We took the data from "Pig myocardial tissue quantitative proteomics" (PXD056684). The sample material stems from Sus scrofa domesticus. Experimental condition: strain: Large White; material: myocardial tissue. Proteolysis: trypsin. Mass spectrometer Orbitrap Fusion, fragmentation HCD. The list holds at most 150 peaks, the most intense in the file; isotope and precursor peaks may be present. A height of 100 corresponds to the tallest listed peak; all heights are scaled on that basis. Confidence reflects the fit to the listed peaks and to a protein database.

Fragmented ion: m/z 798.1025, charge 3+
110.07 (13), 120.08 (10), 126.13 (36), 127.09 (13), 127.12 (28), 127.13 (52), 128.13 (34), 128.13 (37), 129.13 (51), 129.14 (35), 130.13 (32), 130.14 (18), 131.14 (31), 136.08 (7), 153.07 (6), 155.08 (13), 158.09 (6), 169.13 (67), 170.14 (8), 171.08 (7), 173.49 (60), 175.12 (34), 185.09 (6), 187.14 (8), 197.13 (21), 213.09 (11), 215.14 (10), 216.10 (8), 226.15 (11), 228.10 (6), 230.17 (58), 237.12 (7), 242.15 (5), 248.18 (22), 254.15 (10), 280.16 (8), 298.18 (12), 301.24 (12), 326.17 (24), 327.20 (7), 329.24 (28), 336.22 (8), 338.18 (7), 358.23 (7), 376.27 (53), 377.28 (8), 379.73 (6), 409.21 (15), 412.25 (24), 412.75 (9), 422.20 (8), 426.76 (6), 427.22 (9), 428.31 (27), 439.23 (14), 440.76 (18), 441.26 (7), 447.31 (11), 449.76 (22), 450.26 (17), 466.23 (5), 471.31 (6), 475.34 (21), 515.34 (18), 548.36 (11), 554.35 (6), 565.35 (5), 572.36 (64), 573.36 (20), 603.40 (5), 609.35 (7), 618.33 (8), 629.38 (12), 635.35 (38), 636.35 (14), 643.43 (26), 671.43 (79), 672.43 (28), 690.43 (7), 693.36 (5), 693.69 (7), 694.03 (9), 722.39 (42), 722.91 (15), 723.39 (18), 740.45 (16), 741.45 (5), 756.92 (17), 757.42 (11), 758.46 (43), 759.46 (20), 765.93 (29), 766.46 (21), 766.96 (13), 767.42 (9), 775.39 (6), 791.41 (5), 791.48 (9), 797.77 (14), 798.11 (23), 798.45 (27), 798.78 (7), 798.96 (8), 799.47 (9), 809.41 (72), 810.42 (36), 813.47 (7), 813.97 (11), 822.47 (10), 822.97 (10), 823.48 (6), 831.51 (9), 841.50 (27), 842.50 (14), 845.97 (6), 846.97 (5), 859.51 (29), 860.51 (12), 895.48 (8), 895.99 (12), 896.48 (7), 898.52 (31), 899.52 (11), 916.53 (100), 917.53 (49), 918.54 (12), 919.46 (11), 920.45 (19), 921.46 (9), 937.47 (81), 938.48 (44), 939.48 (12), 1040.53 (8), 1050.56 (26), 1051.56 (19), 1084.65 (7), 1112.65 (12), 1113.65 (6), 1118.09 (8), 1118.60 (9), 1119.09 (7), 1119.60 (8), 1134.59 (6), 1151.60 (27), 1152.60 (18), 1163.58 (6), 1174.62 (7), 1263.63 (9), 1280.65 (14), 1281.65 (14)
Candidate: [+229.1629]-VVSGVSTGPVETLQSSPVTYR
Confidence in the match: 99%
PTMs: a TMT 6/10/11-plex tag on the N-terminus; Formula: C102[13C]4H175N26[15N]O35; Monoisotopic mass: 2391.2848 Da; Mass error: +0.3 ppm; Intensity explained: 70%; Cleavages seen: 18 of 20; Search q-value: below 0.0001
Marked peaks: 126.13 -> tag reporter, 127.09 -> GP-CO internal, 127.12 -> tag reporter, 127.13 -> tag reporter, 128.13 -> tag reporter, 128.13 -> tag reporter, 129.13 -> tag reporter, 129.14 -> tag reporter, 130.13 -> tag reporter, 130.14 -> tag reporter, 131.14 -> tag reporter, 136.08 -> imm. Y, 155.08 -> GP internal, 158.09 -> y1-NH3, 169.13 -> PV-CO internal, 170.14 -> PV-CO internal iso1, 175.12 -> y1, 185.09 -> SP internal, 187.14 -> TL-CO internal, 197.13 -> PV internal, 215.14 -> TL internal, 216.10 -> QS internal, 230.17 -> cleaved tag, 242.15 -> LQ internal, 254.15 -> GPV internal, 280.16 -> PVT-H2O internal, 298.18 -> PVT internal, 301.24 -> a1, 326.17 -> PVE internal, 329.24 -> b1, 338.18 -> y2, 422.20 -> y3-NH3, 427.22 -> PVET internal, 428.31 -> b2, 439.23 -> y3, 515.34 -> b3, 554.35 -> b4-H2O, 572.36 -> b4, 573.36 -> b4 iso1, 618.33 -> y5-NH3, 635.35 -> y5, 636.35 -> y5 iso1, 643.43 -> a5, 671.43 -> b5, 672.43 -> b5 iso1, 722.39 -> y6, 723.39 -> y6 iso1, 740.45 -> b6-H2O, 741.45 -> b6-H2O iso1, 758.46 -> b6, 759.46 -> b6 iso1, 791.41 -> y7-H2O, 809.41 -> y7, 810.42 -> y7 iso1, 831.51 -> a7, 841.50 -> b7-H2O, 842.50 -> b7-H2O iso1, 859.51 -> b7, 860.51 -> b7 iso1, 898.52 -> b8-H2O, 899.52 -> b8-H2O iso1, 916.53 -> b8, 917.53 -> b8 iso1, 918.54 -> b8 iso2, 919.46 -> y8-H2O, 920.45 -> y8-NH3, 921.46 -> y8-NH3 iso1, 937.47 -> y8, 938.48 -> y8 iso1, 939.48 -> y8 iso2, 1050.56 -> y9, 1051.56 -> y9 iso1, 1084.65 -> a10, 1112.65 -> b10, 1113.65 -> b10 iso1, 1151.60 -> y10, 1152.60 -> y10 iso1, 1280.65 -> y11, 1281.65 -> y11 iso1